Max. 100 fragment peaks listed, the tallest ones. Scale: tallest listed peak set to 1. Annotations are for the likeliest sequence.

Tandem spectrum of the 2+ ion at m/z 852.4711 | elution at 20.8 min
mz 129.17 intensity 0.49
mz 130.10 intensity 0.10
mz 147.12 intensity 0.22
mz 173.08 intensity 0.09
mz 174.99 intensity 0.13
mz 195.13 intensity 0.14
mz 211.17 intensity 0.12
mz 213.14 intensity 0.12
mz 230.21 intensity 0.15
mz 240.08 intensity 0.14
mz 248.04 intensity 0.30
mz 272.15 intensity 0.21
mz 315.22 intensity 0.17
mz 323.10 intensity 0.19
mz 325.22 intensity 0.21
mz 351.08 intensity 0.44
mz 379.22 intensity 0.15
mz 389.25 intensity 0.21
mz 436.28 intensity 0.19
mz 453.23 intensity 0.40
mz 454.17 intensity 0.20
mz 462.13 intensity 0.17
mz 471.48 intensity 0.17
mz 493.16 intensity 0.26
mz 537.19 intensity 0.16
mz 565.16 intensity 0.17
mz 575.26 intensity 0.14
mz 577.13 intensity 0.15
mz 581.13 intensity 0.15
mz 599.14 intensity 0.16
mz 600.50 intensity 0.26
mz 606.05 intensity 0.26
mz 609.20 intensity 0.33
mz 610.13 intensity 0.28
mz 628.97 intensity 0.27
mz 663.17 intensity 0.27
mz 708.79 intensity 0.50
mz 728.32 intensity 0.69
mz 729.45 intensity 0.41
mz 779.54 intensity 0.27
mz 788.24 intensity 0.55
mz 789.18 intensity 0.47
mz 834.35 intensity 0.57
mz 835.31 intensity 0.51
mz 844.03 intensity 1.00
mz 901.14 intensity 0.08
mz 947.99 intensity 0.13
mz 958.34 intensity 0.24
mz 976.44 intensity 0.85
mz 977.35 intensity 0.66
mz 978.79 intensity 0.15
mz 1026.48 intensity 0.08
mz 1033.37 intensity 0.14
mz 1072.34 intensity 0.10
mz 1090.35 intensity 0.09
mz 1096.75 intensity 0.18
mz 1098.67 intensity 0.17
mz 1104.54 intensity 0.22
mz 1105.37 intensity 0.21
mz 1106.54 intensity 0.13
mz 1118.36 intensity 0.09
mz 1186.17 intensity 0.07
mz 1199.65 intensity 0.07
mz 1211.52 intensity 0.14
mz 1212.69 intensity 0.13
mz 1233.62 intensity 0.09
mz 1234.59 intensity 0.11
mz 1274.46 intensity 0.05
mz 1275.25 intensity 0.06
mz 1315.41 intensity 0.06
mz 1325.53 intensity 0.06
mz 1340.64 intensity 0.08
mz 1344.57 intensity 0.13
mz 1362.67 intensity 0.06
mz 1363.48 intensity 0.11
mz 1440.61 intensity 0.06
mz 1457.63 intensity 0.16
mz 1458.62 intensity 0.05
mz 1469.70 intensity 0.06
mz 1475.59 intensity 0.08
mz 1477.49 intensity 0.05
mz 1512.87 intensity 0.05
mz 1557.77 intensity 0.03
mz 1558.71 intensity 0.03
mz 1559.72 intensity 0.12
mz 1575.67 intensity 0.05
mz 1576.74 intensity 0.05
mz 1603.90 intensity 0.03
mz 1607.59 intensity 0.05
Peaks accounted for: y1 (147.12), y2 (248.04), y3 (379.22), y4 (493.16), y9 (976.44), y10 (1104.54), y11 (1233.62), y14 (1575.67), y14++ (788.24), b2 (230.21), b6 (728.32), b10 (1098.67), b11 (1211.52), b12 (1325.53), y1-H2O (129.17), y12-NH3 (1344.57), b2-NH3 (213.14), b3-H2O (325.22), b4-H2O (453.23), a3 (315.22), b14++ or y14-H2O++ (779.54), b6 isotope (729.45), y9 isotope (977.35), b11 isotope (1212.69), y14 isotope (1576.74)
Ranked matches:
#1 KTLQEKPSSVLNMTK - 0.99
Mods: none
Elemental formula: C73H130N20O24S
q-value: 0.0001
Residues the ladder does not order: L3-Q4, P7-V10

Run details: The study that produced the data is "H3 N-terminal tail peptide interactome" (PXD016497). This one is from Xenopus laevis. Sample details: material: egg extract; extract: biotinylated H3.3 N-terminal tail peptide pull-down, streptavidin beads. Protein cleavage by trypsin. The spectra come from Orbitrap Fusion, and fragmentation was by HCD. Fragment m/z values are accurate only to about 0.5.